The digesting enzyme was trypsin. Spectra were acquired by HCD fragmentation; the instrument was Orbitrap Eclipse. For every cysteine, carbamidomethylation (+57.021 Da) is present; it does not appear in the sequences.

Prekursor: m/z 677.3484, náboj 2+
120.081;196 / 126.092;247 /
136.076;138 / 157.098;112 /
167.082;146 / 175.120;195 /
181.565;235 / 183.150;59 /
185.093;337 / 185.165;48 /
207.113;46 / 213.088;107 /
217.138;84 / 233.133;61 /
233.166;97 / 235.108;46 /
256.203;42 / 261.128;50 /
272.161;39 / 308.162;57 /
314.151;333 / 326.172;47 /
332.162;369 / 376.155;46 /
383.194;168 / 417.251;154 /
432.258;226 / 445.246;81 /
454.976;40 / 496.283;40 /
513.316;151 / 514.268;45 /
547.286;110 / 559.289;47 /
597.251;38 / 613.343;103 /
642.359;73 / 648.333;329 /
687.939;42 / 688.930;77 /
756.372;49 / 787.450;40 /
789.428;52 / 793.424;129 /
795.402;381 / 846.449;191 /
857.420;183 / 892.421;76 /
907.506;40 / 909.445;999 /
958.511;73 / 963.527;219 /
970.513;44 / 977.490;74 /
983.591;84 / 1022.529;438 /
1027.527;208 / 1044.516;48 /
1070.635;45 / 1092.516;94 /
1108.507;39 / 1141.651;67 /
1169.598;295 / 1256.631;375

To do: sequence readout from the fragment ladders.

Precursor record: m/z 677.3484 | charge 2+ | neutral mass 1352.682 Da.

We read the y series from the C-terminus, starting from water plus a proton (19.018):
y1 175.120: +156.102 = R
y? 432.258: +257.138 = possibly E + K, or R + T
y? 547.286: +115.028 = D
y? 648.333: +101.047 = T
y? 795.402: +147.069 = F
y? 909.445: +114.043 = N
y? 1022.529: +113.084 = L/I
y? 1169.598: +147.069 = F
y? 1256.631: +87.033 = S
From the final y ion to the full peptide (MH+): 97.06 = P

b ladder, read from the N-terminal end, beginning with a proton (1.007):
b2 185.093: +184.086 = possibly P + S
b3 332.162: +147.069 = F
b4 445.246: +113.084 = L/I
b5 559.289: +114.043 = N

Combined: PSFLNFTD<257.138>R. These steps give only the mass of each gap. L = Leu or Ile.

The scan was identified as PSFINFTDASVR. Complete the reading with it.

257.138 = ASV (calculated 257.138)
Its calculated mass is 1352.672 Da, and the precursor gives 1352.682.

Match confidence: 99%
Labelled peaks: y1 at 175.12; y4 at 432.26; y5 at 547.29; y6 at 648.33; y7 at 795.40; y8 at 909.45; y9 at 1022.53; y10 at 1169.60; y11 at 1256.63; b2 at 185.09; b3 at 332.16; b4 at 445.25; b5 at 559.29; y8-NH3 at 892.42; b2-H2O at 167.08; b3-H2O at 314.15; a2 at 157.10; a4 at 417.25; SF-CO internal at 207.11; SF internal at 235.11; Imm-F at 120.08